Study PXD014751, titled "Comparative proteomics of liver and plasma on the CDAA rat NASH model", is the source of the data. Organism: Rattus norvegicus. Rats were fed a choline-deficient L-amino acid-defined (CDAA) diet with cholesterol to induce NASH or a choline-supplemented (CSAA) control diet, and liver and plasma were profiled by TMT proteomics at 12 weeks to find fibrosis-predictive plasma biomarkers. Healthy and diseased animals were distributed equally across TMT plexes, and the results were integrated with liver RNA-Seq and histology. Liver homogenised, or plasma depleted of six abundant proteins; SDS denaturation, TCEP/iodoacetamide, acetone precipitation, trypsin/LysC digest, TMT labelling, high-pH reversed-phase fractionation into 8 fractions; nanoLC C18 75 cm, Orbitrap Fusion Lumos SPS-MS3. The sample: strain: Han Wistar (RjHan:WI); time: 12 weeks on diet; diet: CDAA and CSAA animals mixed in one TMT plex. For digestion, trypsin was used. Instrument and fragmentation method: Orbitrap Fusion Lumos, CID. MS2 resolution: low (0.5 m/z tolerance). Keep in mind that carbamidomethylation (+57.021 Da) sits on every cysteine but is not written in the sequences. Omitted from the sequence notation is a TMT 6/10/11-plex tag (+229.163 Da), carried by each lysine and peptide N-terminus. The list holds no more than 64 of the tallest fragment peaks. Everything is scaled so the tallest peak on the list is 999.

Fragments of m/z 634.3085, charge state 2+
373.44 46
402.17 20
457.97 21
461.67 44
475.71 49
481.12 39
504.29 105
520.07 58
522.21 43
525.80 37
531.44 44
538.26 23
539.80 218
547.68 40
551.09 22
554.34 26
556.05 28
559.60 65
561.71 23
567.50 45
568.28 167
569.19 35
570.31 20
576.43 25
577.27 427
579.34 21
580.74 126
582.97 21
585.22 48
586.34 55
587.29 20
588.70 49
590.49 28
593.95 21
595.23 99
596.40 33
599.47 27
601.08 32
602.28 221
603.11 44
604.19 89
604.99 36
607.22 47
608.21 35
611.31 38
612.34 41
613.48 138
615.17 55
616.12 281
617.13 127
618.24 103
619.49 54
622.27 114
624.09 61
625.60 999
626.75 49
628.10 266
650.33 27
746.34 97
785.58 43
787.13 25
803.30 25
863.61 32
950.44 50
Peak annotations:
522.21	y6
650.33	y7
481.12	b2
746.34	b4
803.30	b5
950.44	b6
539.80	b8(2+)
568.28	b9(2+)
504.29	b7(2+) or y6-H2O
625.60	prec-H2O(2+)
Shortlist:
- HNHQGFGAGN - 0.99
PTMs: only the fixed ones
Bond coverage: 7 of 9
From protein: 4-hydroxyphenylpyruvate dioxygenase (Hpd, P32755)
Residues: 354-363
Species: Rattus norvegicus
Precursor neutral mass: 1266.602 Da
Cleavage: one end was not made by the enzyme
Residues whose order the peaks leave open: H1-N2, G7-A8